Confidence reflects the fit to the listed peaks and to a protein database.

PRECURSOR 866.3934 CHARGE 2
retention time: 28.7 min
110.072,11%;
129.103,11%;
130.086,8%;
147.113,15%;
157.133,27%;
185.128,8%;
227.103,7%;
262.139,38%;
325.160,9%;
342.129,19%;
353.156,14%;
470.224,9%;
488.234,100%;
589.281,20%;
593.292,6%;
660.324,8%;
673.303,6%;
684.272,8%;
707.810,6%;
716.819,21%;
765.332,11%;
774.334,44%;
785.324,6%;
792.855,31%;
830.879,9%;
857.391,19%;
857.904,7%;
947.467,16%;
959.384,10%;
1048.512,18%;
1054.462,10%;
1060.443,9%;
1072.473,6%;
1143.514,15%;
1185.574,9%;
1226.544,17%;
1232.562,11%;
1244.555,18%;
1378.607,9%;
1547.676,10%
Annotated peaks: 147.113 -> y1; 262.139 -> y2; 488.234 -> y4; 589.281 -> y5; 660.324 -> y6; 947.467 -> y9; 1048.512 -> y10; 1185.574 -> y11; 593.292 -> y11 2+; 673.303 -> y12 2+; 716.819 -> y13 2+; 1547.676 -> y14; 774.334 -> y14 2+; 830.879 -> y15 2+; 185.128 -> b2; 684.272 -> b6; 785.324 -> b7; 959.384 -> b9; 1072.473 -> b10; 1143.514 -> b11; 1244.555 -> b12; 129.103 -> y1-H2O; 130.086 -> y1-NH3; 470.224 -> y4-H2O; 707.810 -> y13-H2O 2+; 765.332 -> y14-H2O 2+; 1054.462 -> b10-H2O; 1226.544 -> b12-H2O; 157.133 -> a2; 857.391 -> precursor-H2O 2+; 227.103 -> PE internal; 342.129 -> PED internal; 110.072 -> immonium H
Match: AIN[Deamidated]SC[Carbamidomethyl]HTSSLATPEDK
Confidence: 99%
Lower-ranked matches: n/a
Mods: deamidation on N3 and carbamidomethylation on C5
Theoretical neutral mass: 1730.7781 Da
Matched intensity: 86%
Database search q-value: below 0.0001
Observed mass: 1730.772 Da

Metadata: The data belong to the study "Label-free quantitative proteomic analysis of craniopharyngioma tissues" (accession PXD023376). The sample was taken from Homo sapiens. Enzyme: trypsin. Acquired on Q Exactive Plus with HCD.